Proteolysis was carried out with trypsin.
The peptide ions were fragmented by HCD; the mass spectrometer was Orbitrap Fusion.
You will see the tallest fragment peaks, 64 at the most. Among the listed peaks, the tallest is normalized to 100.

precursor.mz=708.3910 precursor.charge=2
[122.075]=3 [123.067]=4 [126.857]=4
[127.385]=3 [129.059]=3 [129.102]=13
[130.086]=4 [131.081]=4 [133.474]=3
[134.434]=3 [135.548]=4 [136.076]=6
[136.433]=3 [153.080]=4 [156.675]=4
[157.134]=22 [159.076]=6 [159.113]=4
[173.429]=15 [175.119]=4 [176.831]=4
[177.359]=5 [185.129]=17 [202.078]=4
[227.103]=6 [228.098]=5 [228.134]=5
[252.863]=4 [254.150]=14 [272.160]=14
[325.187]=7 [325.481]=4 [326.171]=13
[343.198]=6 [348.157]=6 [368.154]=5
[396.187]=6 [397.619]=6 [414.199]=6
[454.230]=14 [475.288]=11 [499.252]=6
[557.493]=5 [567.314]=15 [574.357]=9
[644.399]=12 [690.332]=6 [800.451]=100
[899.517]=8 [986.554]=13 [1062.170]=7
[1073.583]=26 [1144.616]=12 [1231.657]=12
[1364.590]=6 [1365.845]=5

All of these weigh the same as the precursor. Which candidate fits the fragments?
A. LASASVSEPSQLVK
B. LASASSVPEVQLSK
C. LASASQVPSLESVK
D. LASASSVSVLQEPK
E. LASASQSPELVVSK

Answer: B (LASASSVPEVQLSK). Matched b and y ions by option: 9 for A, 11 for B, 7 for C, 9 for D and 7 for E.

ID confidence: 99%
Identified fragments: {"y1-H2O": 129.102, "y1-NH3": 130.086, "internal AS-CO": 131.081, "a2": 157.134, "internal AS": 159.076, "b2": 185.129, "internal PE": 227.103, "internal VQ": 228.134, "b3-H2O": 254.150, "b3": 272.160, "b4-H2O": 325.187, "internal VPE": 326.171, "b4": 343.198, "internal PEVQ": 454.230, "y4": 475.288, "b6-H2O": 499.252, "internal PEVQL": 567.314, "y5": 574.357, "y7": 800.451, "y8": 899.517, "y9": 986.554, "y10": 1073.583, "y11": 1144.616, "y12": 1231.657}